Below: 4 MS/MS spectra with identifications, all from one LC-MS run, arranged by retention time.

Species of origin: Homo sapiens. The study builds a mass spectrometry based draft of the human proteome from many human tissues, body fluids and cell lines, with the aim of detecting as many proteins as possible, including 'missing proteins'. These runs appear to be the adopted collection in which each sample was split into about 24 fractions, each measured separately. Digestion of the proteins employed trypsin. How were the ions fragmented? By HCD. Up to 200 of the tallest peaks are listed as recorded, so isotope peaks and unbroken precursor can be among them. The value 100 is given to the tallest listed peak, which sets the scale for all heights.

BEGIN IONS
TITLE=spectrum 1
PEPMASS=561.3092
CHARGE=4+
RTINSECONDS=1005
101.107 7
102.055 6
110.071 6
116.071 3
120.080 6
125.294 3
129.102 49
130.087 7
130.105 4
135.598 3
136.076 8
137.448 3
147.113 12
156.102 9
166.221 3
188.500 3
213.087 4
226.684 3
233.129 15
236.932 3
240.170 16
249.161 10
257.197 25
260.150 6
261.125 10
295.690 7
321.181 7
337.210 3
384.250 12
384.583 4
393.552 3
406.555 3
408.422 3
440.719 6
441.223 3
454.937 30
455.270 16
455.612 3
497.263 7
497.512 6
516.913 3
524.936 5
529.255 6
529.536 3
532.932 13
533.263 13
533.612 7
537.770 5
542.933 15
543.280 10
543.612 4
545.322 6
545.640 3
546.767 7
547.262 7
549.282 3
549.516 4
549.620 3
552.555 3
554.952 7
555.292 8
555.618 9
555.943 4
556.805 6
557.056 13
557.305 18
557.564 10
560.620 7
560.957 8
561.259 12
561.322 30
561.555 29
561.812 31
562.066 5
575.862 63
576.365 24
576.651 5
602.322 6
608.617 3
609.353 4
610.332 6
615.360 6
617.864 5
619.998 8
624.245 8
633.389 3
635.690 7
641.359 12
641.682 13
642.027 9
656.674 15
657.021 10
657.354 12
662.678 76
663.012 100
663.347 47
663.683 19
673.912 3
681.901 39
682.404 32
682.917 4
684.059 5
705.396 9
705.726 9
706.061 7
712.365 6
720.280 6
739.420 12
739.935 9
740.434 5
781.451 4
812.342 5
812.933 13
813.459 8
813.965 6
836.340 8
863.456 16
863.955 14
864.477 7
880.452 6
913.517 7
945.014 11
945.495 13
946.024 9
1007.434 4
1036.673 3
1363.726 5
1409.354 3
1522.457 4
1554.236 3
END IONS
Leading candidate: KKPYTM[Oxidation]DPDHRLLIRNTK, highly likely, 90%
Elemental formula: C98H164N30O28S
Precursor error: +1.1 ppm
Residues whose order the peaks leave open: P3-Y4, P8-D9, H10-T17
What each peak is: a1+ = 101.11, imm. H = 110.07, y2-NH3++ = 116.07, b2++ = 129.10, y1-NH3+ = 130.09, imm. Y = 136.08, y1+ = 147.11, DP internal = 213.09, PY-CO internal = 233.13, b2-NH3+ = 240.17, b2+ = 257.20, PY internal = 261.13, b7++ = 440.72, b7++ 13C = 441.22, y11+++ = 454.94, y11+++ 13C = 455.27, y16++++ = 497.26, y16++++ 13C = 497.51, precursor-H2O++++ = 556.81, precursor-NH3++++ = 557.06, precursor-NH3++++ 13C = 557.31, y9++ = 575.86, y9++ 13C = 576.37, y16+++ = 662.68, y16+++ 13C = 663.01, y16+++ 13C2 = 663.35, y16+++ 13C3 = 663.68, y11++ = 681.90, y11++ 13C = 682.40, y12++ = 739.42, y13++ = 812.93, y14++ = 863.46, y14++ 13C = 863.96

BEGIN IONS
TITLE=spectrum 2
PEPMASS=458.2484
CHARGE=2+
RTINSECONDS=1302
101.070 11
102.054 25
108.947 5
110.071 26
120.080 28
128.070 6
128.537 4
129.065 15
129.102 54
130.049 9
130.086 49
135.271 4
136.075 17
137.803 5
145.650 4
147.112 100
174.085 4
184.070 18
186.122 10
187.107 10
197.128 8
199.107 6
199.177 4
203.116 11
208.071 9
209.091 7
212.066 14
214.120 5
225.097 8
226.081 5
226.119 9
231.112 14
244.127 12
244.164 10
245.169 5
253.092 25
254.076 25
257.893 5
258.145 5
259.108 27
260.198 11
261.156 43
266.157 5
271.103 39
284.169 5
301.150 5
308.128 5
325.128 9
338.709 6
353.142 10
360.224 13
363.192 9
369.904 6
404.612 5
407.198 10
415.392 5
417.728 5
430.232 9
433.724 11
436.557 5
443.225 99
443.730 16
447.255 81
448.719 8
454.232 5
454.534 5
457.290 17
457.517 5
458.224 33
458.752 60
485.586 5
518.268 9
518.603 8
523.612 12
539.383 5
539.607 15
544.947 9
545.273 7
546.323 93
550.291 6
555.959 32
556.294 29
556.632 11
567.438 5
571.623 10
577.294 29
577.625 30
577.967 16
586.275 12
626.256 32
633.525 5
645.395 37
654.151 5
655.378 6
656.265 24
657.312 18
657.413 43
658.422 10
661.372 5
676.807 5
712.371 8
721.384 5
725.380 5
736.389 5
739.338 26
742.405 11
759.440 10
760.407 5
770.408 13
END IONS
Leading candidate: [Acetyl]-NNVVSVNK, almost certain, 99%
Elemental formula: C38H66N12O14
Precursor error: +0.1 ppm
Residues whose order the peaks leave open: none
What each peak is: a1+ = 129.07, y1-H2O+ = 129.10, y1-NH3+ = 130.09, y1+ = 147.11, y2-NH3+ = 244.13, b2-H2O+ = 253.09, b2-NH3+ = 254.08, y2+ = 261.16, b2+ = 271.10, SVN internal = 301.15, b3-NH3+ = 353.14, y3+ = 360.22, y4-NH3+ = 430.23, y4+ = 447.26, y5+ = 546.32, y6+ = 645.40, y7-NH3+ = 742.41, y7+ = 759.44

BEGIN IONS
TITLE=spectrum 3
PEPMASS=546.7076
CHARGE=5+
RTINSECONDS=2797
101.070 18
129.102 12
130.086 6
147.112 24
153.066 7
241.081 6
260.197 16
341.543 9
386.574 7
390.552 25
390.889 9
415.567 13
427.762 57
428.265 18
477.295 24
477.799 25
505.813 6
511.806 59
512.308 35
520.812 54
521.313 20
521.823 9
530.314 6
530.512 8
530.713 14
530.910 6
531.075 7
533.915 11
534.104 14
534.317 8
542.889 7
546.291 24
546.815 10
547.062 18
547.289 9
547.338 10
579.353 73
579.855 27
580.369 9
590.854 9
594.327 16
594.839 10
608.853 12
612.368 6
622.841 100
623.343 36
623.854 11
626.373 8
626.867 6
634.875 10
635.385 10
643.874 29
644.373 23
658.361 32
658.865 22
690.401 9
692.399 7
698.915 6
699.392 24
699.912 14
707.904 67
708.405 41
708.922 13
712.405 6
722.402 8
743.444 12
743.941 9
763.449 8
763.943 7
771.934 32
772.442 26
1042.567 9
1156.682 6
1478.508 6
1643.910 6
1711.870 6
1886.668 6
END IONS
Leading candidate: RIRSILDVSM[Oxidation]GAQEPSRPLFSLIK, highly likely, 90%
Elemental formula: C120H205N35O35S
Precursor error: -1.5 ppm
Residues whose order the peaks leave open: R1-D7, P15-L22
What each peak is: imm. Q = 101.07, y1-H2O+ = 129.10, y1-NH3+ = 130.09, y1+ = 147.11, y2+ = 260.20, y10+++ = 386.57, b11+++ = 415.57, b7++ = 427.76, b7++ 13C = 428.27, b8++ = 477.30, b8++ 13C = 477.80, b9-H2O++ = 511.81, b9-H2O++ 13C = 512.31, b9++ = 520.81, b9++ 13C = 521.31, y9-H2O++ = 521.82, y10++ = 579.35, y10++ 13C = 579.86, b10++ = 594.33, b11++ = 622.84, b11++ 13C = 623.34, y11-H2O++ = 634.88, y11++ = 643.87, y11++ 13C = 644.37, b12++ = 658.36, b12++ 13C = 658.87, y12-NH3++ = 699.39, y12++ = 707.90, y12++ 13C = 708.41, y14++ = 771.93, y14++ 13C = 772.44

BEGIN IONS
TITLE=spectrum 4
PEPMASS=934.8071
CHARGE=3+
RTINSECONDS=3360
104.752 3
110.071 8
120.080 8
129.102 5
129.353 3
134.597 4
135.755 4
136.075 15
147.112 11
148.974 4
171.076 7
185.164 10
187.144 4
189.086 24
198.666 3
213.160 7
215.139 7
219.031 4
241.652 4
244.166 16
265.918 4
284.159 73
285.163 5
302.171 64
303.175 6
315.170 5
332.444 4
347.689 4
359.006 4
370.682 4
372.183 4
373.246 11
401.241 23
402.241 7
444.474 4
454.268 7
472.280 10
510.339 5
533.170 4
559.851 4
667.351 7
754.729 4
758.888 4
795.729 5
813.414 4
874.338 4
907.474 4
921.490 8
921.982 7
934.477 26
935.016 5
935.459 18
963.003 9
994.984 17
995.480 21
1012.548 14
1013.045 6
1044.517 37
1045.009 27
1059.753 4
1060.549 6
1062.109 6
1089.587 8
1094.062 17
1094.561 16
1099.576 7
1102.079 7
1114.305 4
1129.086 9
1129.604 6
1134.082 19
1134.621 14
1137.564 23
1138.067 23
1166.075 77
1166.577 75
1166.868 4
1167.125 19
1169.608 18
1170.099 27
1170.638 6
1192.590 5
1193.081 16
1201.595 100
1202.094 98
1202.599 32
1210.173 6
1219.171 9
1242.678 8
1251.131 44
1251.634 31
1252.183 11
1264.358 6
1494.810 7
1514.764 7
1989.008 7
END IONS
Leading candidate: STLVAGSVVM[Oxidation]AFEEVC[Carbamidomethyl]PDRIDLIHK, highly likely, 90%
Elemental formula: C122H200N32O39S2
Precursor error: -3.5 ppm
Residues whose order the peaks leave open: S1-T2, S7-V8, M10-D21, L22-H24
What each peak is: imm. H = 110.07, imm. F = 120.08, y1-H2O+ = 129.10, y1+ = 147.11, b2-H2O+ = 171.08, LV-CO internal = 185.16, TL-CO internal = 187.14, b2+ = 189.09, LV internal = 213.16, TL internal = 215.14, b3-H2O+ = 284.16, b3-H2O+ 13C = 285.16, b3+ = 302.17, b3+ 13C = 303.18, a4+ = 373.25, b4+ = 401.24, b4+ 13C = 402.24, b5-H2O+ = 454.27, b5+ = 472.28, y4+ = 510.34, y16++ = 994.98, y16++ 13C = 995.48, y17++ = 1044.52, y20-CH4SO++ = 1134.08, y19++ = 1137.56, y19++ 13C = 1138.07, y20++ = 1166.08, y20++ 13C = 1166.58, y21-H2O++ = 1192.59, y21-NH3++ = 1193.08, y21++ = 1201.60, y21++ 13C = 1202.09, y21++ 13C2 = 1202.60, y22++ = 1251.13, y22++ 13C = 1251.63